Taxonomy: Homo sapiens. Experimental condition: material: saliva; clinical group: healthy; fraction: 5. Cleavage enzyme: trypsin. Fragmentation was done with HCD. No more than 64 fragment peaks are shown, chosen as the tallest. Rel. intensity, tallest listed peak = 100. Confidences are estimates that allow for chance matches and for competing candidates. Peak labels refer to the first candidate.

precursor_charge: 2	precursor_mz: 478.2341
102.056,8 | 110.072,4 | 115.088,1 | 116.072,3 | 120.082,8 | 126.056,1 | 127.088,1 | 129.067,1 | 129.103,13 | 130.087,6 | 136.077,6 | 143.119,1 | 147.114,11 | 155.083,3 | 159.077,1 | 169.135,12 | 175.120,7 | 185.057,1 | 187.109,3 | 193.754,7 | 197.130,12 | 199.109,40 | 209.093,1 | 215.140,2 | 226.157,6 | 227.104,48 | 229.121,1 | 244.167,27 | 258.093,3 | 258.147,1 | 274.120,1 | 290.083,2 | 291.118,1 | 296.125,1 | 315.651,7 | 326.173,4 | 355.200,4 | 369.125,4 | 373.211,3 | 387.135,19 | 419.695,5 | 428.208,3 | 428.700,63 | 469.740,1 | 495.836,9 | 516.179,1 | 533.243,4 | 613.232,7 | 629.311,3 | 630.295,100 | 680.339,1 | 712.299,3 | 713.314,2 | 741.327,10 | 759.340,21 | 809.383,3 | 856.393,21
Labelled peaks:
y1 +K: 147.114
y2 +P: 244.167
y3 +Q[Deamidated]: 373.211
y4 +C[Carbamidomethyl]: 533.243
y5 +P: 630.295
y5 2+: 315.651
y6 +E: 759.340
y7 +P: 856.393
y7 2+: 428.700
b2 +VP: 197.130
b3 +E: 326.173
b6 +PC[Carbamidomethyl]Q[Deamidated]: 712.299
y1-H2O: 129.103
y1-NH3: 130.087
y2-H2O: 226.157
y3-H2O: 355.200
y6-H2O: 741.327
y7-H2O 2+: 419.695
a2: 169.135
int PE-CO: 199.109
int PE-H2O: 209.093
int PE: 227.104
int PC[Carbamidomethyl]: 258.093
int C[Carbamidomethyl]Q[Deamidated]: 290.083
int EPC[Carbamidomethyl]-H2O: 369.125
int EPC[Carbamidomethyl]: 387.135
int EPC[Carbamidomethyl]Q[Deamidated]: 516.179
int PEPC[Carbamidomethyl]Q[Deamidated]: 613.232
imm E: 102.056
Match: VPEPC[Carbamidomethyl]Q[Deamidated]PK
Certainty: 99%
Theoretical neutral mass: 954.4481 Da; Explained intensity: 85%; Backbone bonds with an ion: 7 of 7; Observed mass: 954.454 Da; Order not fixed by the main ion series: none